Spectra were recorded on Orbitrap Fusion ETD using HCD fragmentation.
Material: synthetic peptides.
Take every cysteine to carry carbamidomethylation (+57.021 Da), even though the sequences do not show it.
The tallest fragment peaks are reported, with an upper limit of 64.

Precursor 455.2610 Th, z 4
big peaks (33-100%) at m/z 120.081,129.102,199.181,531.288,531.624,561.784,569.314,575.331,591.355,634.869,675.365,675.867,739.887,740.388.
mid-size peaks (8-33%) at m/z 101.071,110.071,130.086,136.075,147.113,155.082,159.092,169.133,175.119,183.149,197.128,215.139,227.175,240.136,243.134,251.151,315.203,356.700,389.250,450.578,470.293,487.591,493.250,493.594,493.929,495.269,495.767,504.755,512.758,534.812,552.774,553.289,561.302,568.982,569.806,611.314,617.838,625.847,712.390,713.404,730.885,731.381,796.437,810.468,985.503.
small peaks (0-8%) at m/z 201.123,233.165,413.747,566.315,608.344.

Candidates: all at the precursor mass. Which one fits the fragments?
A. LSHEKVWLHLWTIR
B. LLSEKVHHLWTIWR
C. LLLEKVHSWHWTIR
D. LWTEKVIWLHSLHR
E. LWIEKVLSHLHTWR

Choose C, LLLEKVHSWHWTIR. b and y ions with a match: 5 for A, 6 for B, 17 for C, 3 for D and 4 for E.

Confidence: 99%
What each peak is:
  110.07 immonium H
  159.09 immonium W
  175.12 y1
  197.13 int. TI-18
  199.18 a2
  215.14 int. TI
  227.18 b2
  243.13 int. LE
  356.70 y5^2
  389.25 y3
  450.58 y10^3
  470.29 int. LEKV
  493.25 y7^2
  493.59 y11^3
  493.93 y11^3 iso1
  531.29 y12^3
  531.62 y12^3 iso1
  552.77 y8-18^2
  561.78 y8^2
  568.98 y13^3
  569.31 y13^3 iso1
  575.33 y4
  611.31 y9^2
  675.37 y10^2
  675.87 y10^2 iso1
  712.39 y5
  713.40 y5 iso1
  730.89 y11-18^2
  731.38 y11-17^2
  739.89 y11^2
  740.39 y11^2 iso1
  796.44 y12^2
  985.50 y7